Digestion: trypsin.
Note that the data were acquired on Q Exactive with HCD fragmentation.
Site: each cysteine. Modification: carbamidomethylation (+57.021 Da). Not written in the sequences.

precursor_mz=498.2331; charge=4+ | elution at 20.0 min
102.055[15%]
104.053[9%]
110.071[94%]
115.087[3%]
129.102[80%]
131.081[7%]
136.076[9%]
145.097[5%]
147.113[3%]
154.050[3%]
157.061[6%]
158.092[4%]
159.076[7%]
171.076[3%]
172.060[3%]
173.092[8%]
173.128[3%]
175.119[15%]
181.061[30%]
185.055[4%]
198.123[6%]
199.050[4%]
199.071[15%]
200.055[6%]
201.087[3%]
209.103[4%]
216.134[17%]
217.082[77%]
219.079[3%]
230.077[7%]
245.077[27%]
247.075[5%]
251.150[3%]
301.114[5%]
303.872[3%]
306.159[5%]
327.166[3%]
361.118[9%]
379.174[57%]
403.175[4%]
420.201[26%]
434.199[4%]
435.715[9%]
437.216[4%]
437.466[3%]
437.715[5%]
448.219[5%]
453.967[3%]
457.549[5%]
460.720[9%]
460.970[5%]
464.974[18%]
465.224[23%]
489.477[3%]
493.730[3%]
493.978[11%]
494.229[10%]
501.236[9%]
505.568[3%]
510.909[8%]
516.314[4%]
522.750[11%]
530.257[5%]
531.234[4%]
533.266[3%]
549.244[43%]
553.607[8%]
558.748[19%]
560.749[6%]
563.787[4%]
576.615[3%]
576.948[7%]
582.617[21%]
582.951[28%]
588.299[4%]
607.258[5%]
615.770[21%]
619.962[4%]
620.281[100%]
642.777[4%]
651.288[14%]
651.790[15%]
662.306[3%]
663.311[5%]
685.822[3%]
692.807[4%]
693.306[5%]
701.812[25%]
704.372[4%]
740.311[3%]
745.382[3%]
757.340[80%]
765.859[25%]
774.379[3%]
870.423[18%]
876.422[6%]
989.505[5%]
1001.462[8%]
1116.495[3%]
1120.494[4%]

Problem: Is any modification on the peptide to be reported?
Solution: No reportable modification.

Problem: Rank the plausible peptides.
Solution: DESKKTANDMIHAENMR (firm)

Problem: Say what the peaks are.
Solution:
immonium E 102.055
immonium M 104.053
immonium H 110.071
internal TA-CO 145.097
y1-NH3 158.092
internal TA 173.092
y1 175.119
internal SK-H2O 198.123
internal AE 201.087
internal HA 209.103
internal SK 216.134
a2 217.082
internal DM-CO 219.079
internal ND 230.077
b2 245.077
internal DM 247.075
internal IH 251.150
internal AND 301.114
y2 306.159
internal NDM 361.118
y6^2 379.174
y3-NH3 403.175
y3 420.201
y7^2 435.715
y15^4 437.216
y15^4+i 437.466
b8^2 437.715
b12^3 457.549
prec-H2O^4 493.730
prec-NH3^4 493.978
prec-NH3^4+i 494.229
y8^2 501.236
y13^3 510.909
y4-H2O 531.234
y4 549.244
y14^3 553.607
y9^2 558.748
b10^2 560.749
y15^3 582.617
y15^3+i 582.951
b5 588.299
y10-NH3^2 607.258
y10^2 615.770
y5 620.281
y11-NH3^2 642.777
y11^2 651.288
y11^2+i 651.790
b12^2 685.822
y12-H2O^2 692.807
y12-H2O^2+i 693.306
y12^2 701.812
y6-NH3 740.311
y6 757.340
y13^2 765.859
y7 870.423
y8 1001.462
y9 1116.495
b10 1120.494